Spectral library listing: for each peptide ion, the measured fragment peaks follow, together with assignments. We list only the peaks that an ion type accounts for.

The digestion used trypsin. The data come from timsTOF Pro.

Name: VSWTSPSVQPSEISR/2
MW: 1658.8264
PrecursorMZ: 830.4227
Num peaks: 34
355.178 4 b3-H2O
357.155 5 int. SWT-H2O
373.185 2 b3
375.164 2 int. SWT
412.217 3 int. PSVQ
446.239 3 a4
456.223 8 b4-H2O
474.236 6 b4
504.275 2 y4
533.273 3 a5
541.283 1 y10-H2O++
541.780 1 y10-NH3++
543.256 14 b5-H2O
561.265 4 b5
591.309 2 y5
640.310 3 b6-H2O
671.329 2 y6-NH3
688.361 44 y6
728.360 3 y13-H2O++
798.403 3 y7-H2O
816.421 24 y7
821.422 4 p-H2O++
826.403 3 b8-H2O
844.415 2 b8
915.492 4 y8
972.473 4 b9
1002.515 15 y9
1099.572 100 y10
1168.587 3 y11-H2O
1186.602 40 y11
1287.650 14 y12
1473.736 12 y13
1560.767 4 y14
1659.823 10 p
Conf.: 0.99

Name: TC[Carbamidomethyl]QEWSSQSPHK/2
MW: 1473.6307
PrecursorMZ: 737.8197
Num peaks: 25
262.084 12 b2
284.171 5 y2
289.094 5 int. C[Carbamidomethyl]Q
363.212 5 y3-H2O
381.226 13 y3
390.145 6 b3
418.138 11 int. C[Carbamidomethyl]QE
450.244 6 y4-H2O
468.257 16 y4
491.189 5 a4
519.187 51 b4
579.288 10 y5-NH3
596.315 6 y5
607.283 17 y10++
677.270 6 a5
683.341 34 y6
687.292 19 y11++
705.264 11 b5
752.364 5 y7-H2O
770.379 85 y7
956.456 100 y8
1085.498 63 y9
1094.420 11 b9
1213.555 45 y10
1355.563 15 y11-H2O
Conf.: 0.99

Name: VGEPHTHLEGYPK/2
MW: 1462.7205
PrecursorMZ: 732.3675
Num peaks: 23
244.162 10 y2
364.161 1 int. EPH
492.255 2 a5
520.247 3 b5
541.278 3 y9++
580.793 2 y10-H2O++
589.800 26 y10++
603.287 2 b6-H2O
621.292 1 b6
645.319 1 y11-H2O++
645.817 1 y11-NH3++
654.328 3 y11++
682.837 1 y12++
683.334 2 y12++ iso1
706.373 4 y6
723.355 3 p-H2O++
843.436 7 y7
871.447 5 b8
944.478 7 y8
1057.506 3 b10
1178.591 2 y10
1220.576 10 b11
1463.726 100 p
Conf.: 0.99

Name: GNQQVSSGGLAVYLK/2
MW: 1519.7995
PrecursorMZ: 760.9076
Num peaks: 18
260.196 4 y2
283.104 8 b3-NH3
300.129 8 b3
411.160 11 b4-NH3
423.259 26 y3
428.187 16 b4
522.324 10 y4
527.256 7 b5
538.308 4 y11-H2O++
593.364 7 y5
701.325 4 b7
706.448 3 y6
763.468 5 y7
820.490 18 y8
994.554 100 y10
1093.620 29 y11
1221.678 3 y12
1331.729 22 y13-H2O
Conf.: 0.99